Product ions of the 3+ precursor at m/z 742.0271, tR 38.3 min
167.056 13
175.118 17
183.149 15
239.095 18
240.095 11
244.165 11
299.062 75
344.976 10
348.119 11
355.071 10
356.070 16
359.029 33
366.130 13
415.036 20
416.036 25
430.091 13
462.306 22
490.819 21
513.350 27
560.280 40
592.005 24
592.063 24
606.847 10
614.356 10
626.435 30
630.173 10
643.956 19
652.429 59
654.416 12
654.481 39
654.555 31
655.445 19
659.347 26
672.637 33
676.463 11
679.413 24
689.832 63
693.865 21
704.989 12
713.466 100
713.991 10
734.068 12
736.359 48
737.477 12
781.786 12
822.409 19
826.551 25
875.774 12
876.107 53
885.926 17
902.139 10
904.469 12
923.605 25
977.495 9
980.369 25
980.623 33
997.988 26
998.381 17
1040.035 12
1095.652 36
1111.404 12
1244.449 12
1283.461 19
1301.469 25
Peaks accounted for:
y2	244.165
y8^2	462.306
y9^2	490.819
y4	513.350
y5	626.435
y6	713.466
precursor-17^3	736.359
y7	826.551
y8	923.605
b9-18	980.369
y9	980.623
b9	998.381
y10	1095.652
b10-18	1111.404
b11	1244.449
b12-18	1283.461
b12	1301.469
Suggested sequence: ETADSHENNMDGPISLIRPK
Reliability: 99%
Lower-ranked matches: -
Modified residues: none
Formula: C92H150N28O34S
Theoretical neutral mass: 2223.0590 Da
Intensity explained: 33%
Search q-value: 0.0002
Protein: Zinc finger protein Helios (IKZF2, Q9UKS7)
Protein positions: 371-390
Neutral mass: 2223.059 Da
Order not shown by the fragments: E1-N9, I17-R18, P19-K20

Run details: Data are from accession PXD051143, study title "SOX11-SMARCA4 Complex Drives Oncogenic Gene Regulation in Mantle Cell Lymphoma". Species sampled: Homo sapiens. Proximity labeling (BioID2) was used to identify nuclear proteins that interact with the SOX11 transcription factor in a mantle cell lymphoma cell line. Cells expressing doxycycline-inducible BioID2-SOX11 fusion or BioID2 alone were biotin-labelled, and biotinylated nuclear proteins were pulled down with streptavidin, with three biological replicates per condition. Proteins were cut into peptides with trypsin. MS/MS on Orbitrap Fusion Lumos, fragmentation by HCD.